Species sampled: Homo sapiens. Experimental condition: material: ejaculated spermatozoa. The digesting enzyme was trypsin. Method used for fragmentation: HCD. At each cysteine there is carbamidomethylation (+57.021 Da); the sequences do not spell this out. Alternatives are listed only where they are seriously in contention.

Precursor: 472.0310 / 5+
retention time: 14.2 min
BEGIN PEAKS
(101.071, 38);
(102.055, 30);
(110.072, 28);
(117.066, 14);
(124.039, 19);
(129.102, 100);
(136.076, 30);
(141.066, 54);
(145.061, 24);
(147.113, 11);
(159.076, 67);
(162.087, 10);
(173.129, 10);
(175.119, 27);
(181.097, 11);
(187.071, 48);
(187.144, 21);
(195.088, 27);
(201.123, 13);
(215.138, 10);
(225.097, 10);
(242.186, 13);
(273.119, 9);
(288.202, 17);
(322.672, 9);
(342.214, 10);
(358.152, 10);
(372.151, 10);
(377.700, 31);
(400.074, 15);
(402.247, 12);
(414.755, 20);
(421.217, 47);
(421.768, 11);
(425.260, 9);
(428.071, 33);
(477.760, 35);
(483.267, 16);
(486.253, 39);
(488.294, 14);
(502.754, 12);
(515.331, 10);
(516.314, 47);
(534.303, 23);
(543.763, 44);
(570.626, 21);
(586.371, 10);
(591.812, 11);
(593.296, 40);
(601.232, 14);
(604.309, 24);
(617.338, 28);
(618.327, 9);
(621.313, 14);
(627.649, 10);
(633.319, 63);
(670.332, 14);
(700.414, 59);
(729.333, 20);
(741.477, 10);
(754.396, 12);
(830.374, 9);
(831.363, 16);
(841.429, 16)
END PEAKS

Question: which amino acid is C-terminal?
Residue: arginine (R).

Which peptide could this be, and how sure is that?
1) GESGQSTNREQDLLSHEQKGR (0.99)

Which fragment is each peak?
[(175.119, "y1"), (488.294, "y4"), (617.338, "y5"), (754.396, "y6"), (377.700, "y6 2+"), (841.429, "y7"), (421.217, "y7 2+"), (477.760, "y8 2+"), (534.303, "y9 2+"), (591.812, "y10 2+"), (570.626, "y14 3+"), (604.309, "y15 3+"), (633.319, "y16 3+"), (187.071, "b2"), (159.076, "a2"), (273.119, "int SGQ"), (101.071, "immonium Q"), (102.055, "immonium E"), (110.072, "immonium H")]